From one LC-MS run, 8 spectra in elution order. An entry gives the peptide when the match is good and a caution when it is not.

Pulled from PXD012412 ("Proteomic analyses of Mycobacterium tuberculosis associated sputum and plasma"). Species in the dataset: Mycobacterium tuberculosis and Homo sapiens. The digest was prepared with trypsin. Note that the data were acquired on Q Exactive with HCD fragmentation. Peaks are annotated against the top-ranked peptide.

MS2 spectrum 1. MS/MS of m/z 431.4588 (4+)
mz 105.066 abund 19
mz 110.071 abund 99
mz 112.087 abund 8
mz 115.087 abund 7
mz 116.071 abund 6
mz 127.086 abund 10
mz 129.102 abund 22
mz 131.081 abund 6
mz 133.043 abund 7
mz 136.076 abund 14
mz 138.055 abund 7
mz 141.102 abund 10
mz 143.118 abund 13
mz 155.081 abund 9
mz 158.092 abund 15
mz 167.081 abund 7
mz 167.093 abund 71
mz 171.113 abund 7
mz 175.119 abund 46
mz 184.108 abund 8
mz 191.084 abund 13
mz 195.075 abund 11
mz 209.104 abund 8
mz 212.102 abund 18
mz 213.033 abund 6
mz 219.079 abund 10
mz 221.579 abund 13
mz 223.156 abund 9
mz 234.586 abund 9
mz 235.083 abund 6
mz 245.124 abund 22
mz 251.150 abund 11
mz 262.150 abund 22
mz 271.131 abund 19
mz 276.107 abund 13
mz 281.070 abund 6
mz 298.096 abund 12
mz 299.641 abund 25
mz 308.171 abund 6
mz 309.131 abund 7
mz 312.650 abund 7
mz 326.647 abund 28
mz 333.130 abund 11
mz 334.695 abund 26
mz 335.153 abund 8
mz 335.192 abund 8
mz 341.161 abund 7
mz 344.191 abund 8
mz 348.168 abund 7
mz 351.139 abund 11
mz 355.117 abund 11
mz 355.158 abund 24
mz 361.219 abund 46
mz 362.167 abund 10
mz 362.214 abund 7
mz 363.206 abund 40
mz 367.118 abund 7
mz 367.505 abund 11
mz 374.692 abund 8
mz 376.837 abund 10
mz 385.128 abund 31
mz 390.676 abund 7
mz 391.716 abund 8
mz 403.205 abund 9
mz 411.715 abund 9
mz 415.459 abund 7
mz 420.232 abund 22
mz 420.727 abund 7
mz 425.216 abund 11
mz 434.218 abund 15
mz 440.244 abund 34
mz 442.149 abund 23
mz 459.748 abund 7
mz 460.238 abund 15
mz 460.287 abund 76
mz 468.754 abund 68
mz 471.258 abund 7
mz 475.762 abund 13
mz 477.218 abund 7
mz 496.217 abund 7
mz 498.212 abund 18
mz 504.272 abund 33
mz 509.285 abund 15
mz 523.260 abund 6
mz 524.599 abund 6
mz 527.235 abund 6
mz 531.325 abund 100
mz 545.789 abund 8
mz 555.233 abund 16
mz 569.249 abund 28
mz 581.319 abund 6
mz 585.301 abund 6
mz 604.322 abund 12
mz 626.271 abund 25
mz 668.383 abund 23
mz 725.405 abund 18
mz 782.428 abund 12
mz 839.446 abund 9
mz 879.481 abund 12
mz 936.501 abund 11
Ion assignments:
110.071,immonium H
112.087,immonium R-NH3
133.043,immonium C(cam)
143.118,internal AV-CO
158.092,y1-NH3
171.113,internal AV
175.119,y1
184.108,internal PN-CO
191.084,internal AM(ox)-CO
212.102,internal PN
219.079,internal AM(ox)
223.156,internal HL-CO
245.124,y2-NH3
251.150,internal HL
262.150,y2
298.096,internal C(cam)H
309.131,internal NH(cam)
344.191,y3-NH3
361.219,y3
363.206,y6^2+
367.118,b3-H2O
385.128,b3
411.715,y7-NH3^2+
415.459,p-CH4SO^4+
420.232,y7^2+
459.748,y8-H2O^2+
460.238,y8-NH3^2+
460.287,y4
468.754,y8^2+
477.218,internal APNH(cam)
498.212,b4
504.272,y9^2+
531.325,y5
569.249,b5
725.405,y6
839.446,y7
936.501,y8
Proposed peptides: {"SC(cam)HLAM(ox)APNH(cam)AVVSR": "very low", "(cam)-SC(cam)HLAM(ox)APNHAVVSR": "very low", "SC(cam)H(cam)LAM(ox)APNHAVVSR": "very low"}
Localization is not certain.

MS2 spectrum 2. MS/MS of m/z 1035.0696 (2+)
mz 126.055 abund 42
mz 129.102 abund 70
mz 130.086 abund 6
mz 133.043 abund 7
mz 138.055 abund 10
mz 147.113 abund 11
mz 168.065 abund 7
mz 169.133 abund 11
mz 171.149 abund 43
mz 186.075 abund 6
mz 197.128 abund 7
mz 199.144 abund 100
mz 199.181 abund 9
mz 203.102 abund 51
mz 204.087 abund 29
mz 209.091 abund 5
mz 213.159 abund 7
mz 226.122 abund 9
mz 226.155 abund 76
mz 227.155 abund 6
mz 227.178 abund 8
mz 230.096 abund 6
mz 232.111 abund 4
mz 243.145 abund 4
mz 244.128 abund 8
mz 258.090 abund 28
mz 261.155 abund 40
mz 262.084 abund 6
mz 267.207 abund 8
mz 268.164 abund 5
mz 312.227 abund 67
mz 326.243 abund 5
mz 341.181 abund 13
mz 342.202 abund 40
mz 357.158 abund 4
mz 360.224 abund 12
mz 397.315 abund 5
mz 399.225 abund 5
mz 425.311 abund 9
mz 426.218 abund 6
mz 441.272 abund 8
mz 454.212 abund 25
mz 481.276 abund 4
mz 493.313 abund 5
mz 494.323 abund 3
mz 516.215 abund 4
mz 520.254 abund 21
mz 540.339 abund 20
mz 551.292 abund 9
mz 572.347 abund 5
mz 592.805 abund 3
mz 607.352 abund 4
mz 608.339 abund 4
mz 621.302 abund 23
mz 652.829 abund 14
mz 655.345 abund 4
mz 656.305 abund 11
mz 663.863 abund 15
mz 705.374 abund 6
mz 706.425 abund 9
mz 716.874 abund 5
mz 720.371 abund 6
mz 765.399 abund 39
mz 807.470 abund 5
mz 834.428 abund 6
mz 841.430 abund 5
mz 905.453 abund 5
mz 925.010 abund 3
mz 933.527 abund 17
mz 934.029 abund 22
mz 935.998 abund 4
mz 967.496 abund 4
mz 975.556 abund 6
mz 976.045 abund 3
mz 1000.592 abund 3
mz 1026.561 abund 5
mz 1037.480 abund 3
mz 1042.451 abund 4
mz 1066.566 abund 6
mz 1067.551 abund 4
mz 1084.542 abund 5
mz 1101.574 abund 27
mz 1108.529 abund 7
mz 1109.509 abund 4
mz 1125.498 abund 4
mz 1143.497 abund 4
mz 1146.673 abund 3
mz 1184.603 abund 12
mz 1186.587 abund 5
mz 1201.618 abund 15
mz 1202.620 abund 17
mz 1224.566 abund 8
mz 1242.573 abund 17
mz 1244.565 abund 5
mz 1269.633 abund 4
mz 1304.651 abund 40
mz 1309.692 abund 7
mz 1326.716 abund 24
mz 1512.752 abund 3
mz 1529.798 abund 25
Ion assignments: none
Proposed peptides: no reliable match

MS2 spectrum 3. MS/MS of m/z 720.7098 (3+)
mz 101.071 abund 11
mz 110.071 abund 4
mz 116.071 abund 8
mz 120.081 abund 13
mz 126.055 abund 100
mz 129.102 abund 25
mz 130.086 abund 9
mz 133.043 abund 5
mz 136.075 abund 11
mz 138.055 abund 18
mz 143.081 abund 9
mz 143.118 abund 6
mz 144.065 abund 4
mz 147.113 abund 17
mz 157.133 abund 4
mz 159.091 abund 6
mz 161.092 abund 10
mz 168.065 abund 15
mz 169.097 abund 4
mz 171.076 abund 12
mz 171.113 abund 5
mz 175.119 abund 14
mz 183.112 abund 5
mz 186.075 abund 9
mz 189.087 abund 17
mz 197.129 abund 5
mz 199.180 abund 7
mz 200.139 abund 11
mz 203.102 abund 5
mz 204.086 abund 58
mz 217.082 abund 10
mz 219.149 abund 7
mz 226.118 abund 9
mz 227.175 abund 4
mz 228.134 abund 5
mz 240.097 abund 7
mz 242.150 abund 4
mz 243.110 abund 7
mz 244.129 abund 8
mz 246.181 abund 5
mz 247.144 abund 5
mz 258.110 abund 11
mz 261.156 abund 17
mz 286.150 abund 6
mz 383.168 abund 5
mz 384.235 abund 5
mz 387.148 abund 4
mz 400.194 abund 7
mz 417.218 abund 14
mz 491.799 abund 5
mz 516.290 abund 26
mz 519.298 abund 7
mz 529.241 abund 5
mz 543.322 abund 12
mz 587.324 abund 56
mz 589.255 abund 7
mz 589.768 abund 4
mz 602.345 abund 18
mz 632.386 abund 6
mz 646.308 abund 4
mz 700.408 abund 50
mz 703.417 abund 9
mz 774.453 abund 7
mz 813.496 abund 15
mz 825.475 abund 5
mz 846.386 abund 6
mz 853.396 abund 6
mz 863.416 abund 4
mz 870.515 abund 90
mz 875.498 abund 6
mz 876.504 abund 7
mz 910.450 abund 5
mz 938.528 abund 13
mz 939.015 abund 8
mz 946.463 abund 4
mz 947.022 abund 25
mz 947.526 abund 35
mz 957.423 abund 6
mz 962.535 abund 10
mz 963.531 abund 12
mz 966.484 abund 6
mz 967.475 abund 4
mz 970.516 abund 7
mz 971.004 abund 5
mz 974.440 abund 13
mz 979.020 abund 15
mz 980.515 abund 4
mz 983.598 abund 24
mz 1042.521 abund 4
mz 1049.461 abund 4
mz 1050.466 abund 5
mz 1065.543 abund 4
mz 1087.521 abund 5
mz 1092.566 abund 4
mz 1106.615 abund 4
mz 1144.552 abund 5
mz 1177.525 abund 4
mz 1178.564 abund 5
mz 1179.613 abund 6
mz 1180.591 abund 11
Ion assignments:
101.071,immonium Q
175.119,y1
200.139,a2
228.134,b2
286.150,y2-NH3
384.235,b3
400.194,y3-NH3
417.218,y3
516.290,y4
587.324,y5
646.308,internal SN(hexnac)QL
700.408,y6
813.496,y7
870.515,y8
983.598,y9
1049.461,b7
1050.466,b7 isotope
1177.525,b8
Proposed peptides: {"NLRNM(ox)SN(hexnac)QLGLLAVNQR": "low", "NLRN(hexnac)M(ox)SNQLGLLAVNQR": "low", "NLRNM(ox)S(hexnac)NQLGLLAVNQR": "very low"}
Localization is not certain.

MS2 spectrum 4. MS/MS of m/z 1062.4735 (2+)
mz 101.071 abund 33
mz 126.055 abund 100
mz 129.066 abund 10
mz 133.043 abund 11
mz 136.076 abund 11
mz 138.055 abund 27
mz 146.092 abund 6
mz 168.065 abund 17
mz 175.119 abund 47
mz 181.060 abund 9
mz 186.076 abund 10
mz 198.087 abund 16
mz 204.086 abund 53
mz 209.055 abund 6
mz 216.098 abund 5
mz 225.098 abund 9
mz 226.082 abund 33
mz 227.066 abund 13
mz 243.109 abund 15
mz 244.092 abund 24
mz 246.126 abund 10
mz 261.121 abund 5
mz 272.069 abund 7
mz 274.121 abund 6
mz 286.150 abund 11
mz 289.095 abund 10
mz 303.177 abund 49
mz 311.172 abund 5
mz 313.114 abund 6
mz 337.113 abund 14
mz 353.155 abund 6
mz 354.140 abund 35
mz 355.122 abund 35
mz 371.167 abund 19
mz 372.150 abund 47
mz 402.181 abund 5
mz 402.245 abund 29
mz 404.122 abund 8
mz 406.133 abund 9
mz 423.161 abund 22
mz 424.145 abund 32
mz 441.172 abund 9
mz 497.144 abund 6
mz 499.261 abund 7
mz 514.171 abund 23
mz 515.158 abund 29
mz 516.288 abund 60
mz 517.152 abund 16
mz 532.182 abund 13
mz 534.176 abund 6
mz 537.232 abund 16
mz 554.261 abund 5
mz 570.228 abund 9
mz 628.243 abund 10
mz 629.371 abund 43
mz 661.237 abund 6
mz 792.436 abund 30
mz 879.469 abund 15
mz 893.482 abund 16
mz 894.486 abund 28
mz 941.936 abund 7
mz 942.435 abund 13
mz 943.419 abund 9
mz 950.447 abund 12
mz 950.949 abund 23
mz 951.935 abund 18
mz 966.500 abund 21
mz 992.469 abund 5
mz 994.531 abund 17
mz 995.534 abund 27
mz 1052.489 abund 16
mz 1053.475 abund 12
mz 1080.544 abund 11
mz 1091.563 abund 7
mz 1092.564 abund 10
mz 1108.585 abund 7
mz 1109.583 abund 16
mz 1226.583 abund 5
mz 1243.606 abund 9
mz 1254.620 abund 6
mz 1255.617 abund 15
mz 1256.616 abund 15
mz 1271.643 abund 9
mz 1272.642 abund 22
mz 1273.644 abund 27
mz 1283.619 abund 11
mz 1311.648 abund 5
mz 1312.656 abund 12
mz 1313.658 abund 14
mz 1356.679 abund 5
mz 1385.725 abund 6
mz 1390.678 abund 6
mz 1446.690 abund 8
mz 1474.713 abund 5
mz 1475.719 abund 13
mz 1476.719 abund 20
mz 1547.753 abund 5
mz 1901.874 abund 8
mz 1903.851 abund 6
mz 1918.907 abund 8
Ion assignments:
101.071,a1
133.043,immonium C(cam)
136.076,immonium Y
175.119,y1
225.098,b2-H2O
226.082,b2-NH3
243.109,b2
286.150,y2-NH3
303.177,y2
353.155,b3-H2O
354.140,b3-NH3
371.167,b3
402.245,y3
499.261,y4-NH3
514.171,b4-NH3
516.288,y4
629.371,y5
661.237,b5-NH3
792.436,y6
879.469,y7
966.500,y8
1053.475,p-H2O^2+
1283.619,y9
1446.690,y10
Proposed peptides: {"QNQC(cam)FYN(hexnac)SSYLNVQR": "high"}

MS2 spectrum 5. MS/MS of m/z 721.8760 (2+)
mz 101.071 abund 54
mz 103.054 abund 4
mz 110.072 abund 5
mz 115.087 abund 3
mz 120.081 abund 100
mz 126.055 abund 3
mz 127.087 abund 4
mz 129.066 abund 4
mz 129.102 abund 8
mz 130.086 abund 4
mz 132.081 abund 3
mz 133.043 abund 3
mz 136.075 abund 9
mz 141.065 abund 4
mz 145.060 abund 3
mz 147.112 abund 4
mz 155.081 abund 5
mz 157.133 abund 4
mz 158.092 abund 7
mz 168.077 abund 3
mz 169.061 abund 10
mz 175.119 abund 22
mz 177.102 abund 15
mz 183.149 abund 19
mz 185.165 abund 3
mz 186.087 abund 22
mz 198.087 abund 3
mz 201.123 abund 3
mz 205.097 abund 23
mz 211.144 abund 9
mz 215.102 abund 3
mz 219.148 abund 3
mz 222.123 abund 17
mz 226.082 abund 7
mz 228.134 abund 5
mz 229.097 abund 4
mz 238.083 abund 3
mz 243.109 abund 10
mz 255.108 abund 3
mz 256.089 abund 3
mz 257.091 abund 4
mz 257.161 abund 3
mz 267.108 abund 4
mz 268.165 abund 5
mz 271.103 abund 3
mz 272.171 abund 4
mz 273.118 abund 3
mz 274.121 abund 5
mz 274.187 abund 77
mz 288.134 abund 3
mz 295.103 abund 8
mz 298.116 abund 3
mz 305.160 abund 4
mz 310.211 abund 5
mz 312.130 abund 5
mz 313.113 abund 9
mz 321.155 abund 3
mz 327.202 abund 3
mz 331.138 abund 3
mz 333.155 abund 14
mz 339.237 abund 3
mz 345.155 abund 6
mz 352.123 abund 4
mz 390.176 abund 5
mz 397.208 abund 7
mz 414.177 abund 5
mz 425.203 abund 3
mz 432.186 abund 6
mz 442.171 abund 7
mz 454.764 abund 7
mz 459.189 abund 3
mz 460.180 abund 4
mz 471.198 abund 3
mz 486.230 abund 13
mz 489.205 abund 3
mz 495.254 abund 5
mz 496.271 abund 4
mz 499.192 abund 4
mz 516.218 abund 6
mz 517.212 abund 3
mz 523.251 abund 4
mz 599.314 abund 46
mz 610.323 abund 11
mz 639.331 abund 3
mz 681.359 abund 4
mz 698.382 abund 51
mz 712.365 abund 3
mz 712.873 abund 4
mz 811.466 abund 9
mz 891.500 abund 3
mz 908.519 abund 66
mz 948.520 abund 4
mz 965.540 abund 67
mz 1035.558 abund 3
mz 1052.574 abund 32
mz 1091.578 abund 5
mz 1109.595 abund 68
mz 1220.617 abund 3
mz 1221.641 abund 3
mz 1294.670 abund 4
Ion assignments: none
Proposed peptides: none found

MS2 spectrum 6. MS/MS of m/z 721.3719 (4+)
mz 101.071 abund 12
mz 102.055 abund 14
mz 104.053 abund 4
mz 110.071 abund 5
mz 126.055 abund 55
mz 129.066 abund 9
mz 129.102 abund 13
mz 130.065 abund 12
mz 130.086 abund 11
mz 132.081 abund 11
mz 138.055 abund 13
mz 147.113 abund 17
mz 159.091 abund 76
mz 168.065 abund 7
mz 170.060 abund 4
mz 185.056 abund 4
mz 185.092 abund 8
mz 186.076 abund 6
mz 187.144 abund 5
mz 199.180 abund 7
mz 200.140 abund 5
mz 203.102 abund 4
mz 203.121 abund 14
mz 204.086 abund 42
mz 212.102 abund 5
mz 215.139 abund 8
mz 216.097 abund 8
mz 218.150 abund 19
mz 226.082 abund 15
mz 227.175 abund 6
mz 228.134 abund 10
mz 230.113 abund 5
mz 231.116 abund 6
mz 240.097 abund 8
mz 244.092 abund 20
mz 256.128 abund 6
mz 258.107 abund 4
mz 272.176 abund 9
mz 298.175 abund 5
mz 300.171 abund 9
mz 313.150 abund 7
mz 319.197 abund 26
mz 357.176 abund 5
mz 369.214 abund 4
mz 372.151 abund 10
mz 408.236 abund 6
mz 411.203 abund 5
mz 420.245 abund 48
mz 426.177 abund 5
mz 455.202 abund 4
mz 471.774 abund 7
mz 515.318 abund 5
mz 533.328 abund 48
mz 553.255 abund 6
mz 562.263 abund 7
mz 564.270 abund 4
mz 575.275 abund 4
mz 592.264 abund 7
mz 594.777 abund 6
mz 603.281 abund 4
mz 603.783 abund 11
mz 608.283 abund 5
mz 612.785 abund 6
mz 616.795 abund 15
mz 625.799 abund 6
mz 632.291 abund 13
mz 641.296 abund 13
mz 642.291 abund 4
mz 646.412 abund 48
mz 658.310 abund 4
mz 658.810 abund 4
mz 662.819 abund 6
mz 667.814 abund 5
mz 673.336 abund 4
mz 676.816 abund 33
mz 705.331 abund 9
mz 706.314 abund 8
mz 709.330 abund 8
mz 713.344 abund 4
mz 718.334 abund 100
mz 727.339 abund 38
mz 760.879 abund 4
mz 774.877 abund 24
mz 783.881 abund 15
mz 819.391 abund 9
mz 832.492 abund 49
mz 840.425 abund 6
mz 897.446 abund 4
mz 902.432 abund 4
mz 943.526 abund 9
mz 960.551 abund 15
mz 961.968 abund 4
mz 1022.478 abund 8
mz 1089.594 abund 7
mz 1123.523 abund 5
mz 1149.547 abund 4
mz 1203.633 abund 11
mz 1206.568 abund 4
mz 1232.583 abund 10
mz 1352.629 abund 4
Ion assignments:
101.071,immonium Q
102.055,immonium E
104.053,immonium M
110.071,immonium H
129.066,internal GA
129.102,y1-H2O
130.086,y1-NH3
147.113,y1
159.091,immonium W
185.092,internal TT-H2O
187.144,internal TL-CO
199.180,internal LI-CO
200.140,y2-H2O
203.102,internal TT
203.121,a2
212.102,internal TGA-H2O
215.139,internal TL
216.097,internal NE-CO
218.150,y2
226.082,internal NE-H2O
227.175,internal LI
228.134,internal NL
230.113,internal TGA
231.116,b2
240.097,internal EQ-H2O
244.092,internal NE
258.107,internal EQ
272.176,internal WL-CO
300.171,internal WL
319.197,y3
357.176,internal INE
372.151,internal NEQ
408.236,y7-NH3^2+
420.245,y4
455.202,b4
471.774,y8-H2O^2+
515.318,y5-H2O
533.328,y5
553.255,b8-H2O^2+
562.263,b8^2+
564.270,a5
592.264,b5
603.783,b9-H2O^2+
612.785,b9^2+
632.291,b10-H2O^2+
641.296,b10^2+
646.412,y6
667.814,b11-H2O^2+
676.816,b11^2+
706.314,b6
718.334,b12-H2O^2+
727.339,b12^2+
774.877,b13-H2O^2+
783.881,b13^2+
819.391,b7
832.492,y7
840.425,b14^2+
897.446,b15^2+
943.526,y8-NH3
960.551,y8
961.968,b16^2+
1089.594,y9
1123.523,b8
1203.633,y10
1352.629,b11
Proposed peptides: {"MVSHHNLT(hexnac)TGATLINEQWLLTTAK": "low", "MVSHHN(hexnac)LTTGATLINEQWLLTTAK": "very low", "MVSHHNLTT(hexnac)GATLINEQWLLTTAK": "very low"}
Localization is not certain.

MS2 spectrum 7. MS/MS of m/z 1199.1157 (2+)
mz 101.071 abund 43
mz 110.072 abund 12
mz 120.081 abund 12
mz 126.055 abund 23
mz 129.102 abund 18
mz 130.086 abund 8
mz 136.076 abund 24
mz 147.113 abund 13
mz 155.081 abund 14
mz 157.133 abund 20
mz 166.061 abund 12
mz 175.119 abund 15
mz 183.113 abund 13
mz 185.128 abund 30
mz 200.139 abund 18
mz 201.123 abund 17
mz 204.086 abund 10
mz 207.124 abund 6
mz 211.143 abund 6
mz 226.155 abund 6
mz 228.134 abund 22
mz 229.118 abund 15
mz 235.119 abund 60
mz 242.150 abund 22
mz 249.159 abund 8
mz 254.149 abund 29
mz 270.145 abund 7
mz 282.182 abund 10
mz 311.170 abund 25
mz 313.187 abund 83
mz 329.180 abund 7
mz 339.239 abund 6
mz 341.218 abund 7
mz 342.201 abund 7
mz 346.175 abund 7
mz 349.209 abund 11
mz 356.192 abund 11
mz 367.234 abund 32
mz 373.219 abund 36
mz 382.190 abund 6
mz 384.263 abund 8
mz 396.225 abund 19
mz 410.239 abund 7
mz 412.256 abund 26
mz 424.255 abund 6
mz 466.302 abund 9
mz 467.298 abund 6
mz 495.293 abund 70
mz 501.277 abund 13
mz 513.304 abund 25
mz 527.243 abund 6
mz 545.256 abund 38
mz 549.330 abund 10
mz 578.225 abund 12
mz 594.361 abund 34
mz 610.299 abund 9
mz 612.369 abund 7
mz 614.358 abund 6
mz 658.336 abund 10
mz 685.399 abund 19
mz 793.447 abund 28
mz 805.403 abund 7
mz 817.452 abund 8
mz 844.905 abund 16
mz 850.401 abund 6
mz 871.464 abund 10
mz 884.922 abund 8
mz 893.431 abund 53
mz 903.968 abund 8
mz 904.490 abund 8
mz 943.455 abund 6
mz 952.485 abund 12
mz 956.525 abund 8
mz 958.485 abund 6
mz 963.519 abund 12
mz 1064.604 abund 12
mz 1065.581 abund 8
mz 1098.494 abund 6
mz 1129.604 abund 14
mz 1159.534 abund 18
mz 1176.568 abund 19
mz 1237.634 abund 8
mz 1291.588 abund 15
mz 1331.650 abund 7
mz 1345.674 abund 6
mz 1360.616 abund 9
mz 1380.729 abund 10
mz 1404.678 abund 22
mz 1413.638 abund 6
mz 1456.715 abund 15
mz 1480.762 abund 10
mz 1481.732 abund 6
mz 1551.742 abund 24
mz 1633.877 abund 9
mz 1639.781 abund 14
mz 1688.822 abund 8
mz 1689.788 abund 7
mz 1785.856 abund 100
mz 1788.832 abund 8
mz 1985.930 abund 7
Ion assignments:
101.071,immonium Q
110.072,immonium H
120.081,immonium F
157.133,a2
175.119,y1
183.113,internal VT-H2O
185.128,b2
200.139,internal QV-CO
201.123,internal VT
207.124,internal PH-CO
228.134,internal QV
229.118,internal LD
235.119,internal PH
242.150,internal LQ
311.170,internal QVT-H2O
313.187,b3
329.180,internal QVT
341.218,internal LQV
356.192,y3-NH3
373.219,y3
382.190,internal PHF
384.263,a4
410.239,internal ALQP
412.256,b4
495.293,b5-H2O
501.277,y4
513.304,b5
594.361,b6-H2O
610.299,internal PHFLD
612.369,b6
614.358,y5
685.399,y6
844.905,y14^2+
871.464,y8
884.922,y15-NH3^2+
893.431,y15^2+
1159.534,y10-NH3
1176.568,y10
1291.588,y11
1404.678,y12
1551.742,y13
1785.856,y15
Proposed peptides: {"ALQVTVPHFLDW(diox)SGEALQPTR": "high"}

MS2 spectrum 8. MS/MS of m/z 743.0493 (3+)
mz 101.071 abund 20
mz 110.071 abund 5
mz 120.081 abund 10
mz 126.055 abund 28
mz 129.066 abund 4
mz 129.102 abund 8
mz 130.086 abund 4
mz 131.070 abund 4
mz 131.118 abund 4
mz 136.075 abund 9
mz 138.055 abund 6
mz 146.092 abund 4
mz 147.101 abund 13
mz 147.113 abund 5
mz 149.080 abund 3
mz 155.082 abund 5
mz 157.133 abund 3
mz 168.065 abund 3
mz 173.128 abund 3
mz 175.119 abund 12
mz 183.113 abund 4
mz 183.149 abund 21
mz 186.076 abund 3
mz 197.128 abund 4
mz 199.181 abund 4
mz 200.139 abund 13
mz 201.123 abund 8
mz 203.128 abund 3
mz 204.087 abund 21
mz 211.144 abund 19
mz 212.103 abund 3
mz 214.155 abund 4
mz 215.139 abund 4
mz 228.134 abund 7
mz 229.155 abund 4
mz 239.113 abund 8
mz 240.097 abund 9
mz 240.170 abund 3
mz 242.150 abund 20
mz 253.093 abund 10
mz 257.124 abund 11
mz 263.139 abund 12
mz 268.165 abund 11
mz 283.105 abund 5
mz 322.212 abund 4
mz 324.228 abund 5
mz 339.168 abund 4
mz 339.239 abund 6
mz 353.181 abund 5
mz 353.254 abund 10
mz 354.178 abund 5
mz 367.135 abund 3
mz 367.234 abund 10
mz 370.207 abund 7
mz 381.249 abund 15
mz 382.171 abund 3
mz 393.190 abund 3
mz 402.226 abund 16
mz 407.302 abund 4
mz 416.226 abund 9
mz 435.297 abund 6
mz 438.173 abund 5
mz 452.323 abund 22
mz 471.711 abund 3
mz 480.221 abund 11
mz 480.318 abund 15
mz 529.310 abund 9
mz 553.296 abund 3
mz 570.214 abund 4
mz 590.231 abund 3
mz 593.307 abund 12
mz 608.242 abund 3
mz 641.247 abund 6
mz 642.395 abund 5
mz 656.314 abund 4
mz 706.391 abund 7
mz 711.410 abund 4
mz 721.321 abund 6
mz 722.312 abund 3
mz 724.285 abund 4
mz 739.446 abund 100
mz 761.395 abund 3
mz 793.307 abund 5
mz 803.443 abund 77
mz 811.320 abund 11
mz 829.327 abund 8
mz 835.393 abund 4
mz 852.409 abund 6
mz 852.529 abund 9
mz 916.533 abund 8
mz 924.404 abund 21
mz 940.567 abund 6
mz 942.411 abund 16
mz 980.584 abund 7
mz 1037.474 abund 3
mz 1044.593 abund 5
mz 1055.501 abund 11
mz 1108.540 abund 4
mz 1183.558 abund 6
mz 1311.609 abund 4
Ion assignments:
101.071,immonium Q
110.071,immonium H
175.119,y1
253.093,b2
324.228,internal LPL
370.207,internal LQQ
393.190,y3
402.226,y7^2+
416.226,y4-CH4SO
471.711,b7^2+
480.221,y4
529.310,y5-CH4SO
570.214,b3
593.307,y5
641.247,b4
642.395,y6-CH4SO
656.314,b10^2+
706.391,y6
724.285,b5-H2O
739.446,y7-CH4SO
803.443,y7
811.320,b6-H2O
829.327,b6
852.529,y8-CH4SO
916.533,y8
924.404,b7-H2O
942.411,b7
980.584,y9-CH4SO
1037.474,b8-H2O
1044.593,y9
1055.501,b8
1183.558,b9
1311.609,b10
Proposed peptides: {"DHN(hexnac)ATSILQQLPLLSAM(ox)R": "moderate", "DHNAT(hexnac)SILQQLPLLSAM(ox)R": "very low"}
Localization is not certain.